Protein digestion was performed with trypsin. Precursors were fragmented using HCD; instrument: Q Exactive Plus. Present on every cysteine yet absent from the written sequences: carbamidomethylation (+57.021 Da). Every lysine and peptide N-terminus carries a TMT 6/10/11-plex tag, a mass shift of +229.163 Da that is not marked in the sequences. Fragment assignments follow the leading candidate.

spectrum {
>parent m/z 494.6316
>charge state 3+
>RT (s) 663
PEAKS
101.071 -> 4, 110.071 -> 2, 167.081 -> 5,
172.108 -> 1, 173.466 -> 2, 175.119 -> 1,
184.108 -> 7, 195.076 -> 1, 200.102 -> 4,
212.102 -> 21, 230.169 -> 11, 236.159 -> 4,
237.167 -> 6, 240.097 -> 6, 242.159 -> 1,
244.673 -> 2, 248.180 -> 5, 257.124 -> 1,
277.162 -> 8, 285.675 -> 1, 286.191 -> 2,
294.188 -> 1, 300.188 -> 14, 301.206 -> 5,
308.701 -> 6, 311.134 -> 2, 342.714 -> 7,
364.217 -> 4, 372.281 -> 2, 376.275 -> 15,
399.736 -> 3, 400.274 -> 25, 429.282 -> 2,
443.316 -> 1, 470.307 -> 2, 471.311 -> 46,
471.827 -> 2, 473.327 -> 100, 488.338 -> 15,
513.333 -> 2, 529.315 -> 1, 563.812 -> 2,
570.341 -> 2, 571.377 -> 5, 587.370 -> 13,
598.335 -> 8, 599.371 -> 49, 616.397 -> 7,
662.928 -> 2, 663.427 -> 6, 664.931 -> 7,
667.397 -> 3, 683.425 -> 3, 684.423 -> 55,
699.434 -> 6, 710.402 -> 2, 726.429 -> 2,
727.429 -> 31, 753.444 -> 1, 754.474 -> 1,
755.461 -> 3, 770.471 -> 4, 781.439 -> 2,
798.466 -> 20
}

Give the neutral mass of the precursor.
1480.873 Da, the result of (m/z minus 1.00728) times 3.

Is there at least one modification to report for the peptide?
No reportable modification.

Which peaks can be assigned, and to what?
{"y1 +K": 376.275, "y2 +P": 473.327, "y2++": 237.167, "y3 +N": 587.370, "y3++": 294.188, "y4 +P": 684.423, "y4++": 342.714, "y5 +A": 755.461, "b1 +A": 301.206, "b2 +V": 400.274, "b3 +A": 471.311, "b4 +Q": 599.371, "b5 +Q": 727.429, "b6 +A": 798.466, "y3-NH3": 570.341, "y3-NH3++": 285.675, "y4-NH3": 667.397, "b5-NH3": 710.402, "b6-NH3": 781.439, "a2": 372.281, "a3": 443.316, "a4": 571.377, "a5": 699.434, "a6": 770.471, "internal AQ-CO": 172.108, "internal PN-CO": 184.108, "internal AQ": 200.102, "internal PN": 212.102, "internal QQ": 257.124, "Imm-Q": 101.071, "cleaved tag": 230.169}

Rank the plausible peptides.
AVAQQAPNPK
ID confidence: high

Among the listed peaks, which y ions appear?
y1, y2, y3, y4 and y5.

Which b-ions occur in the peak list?
b1, b2, b3, b4, b5 and b6.

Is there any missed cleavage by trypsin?
None.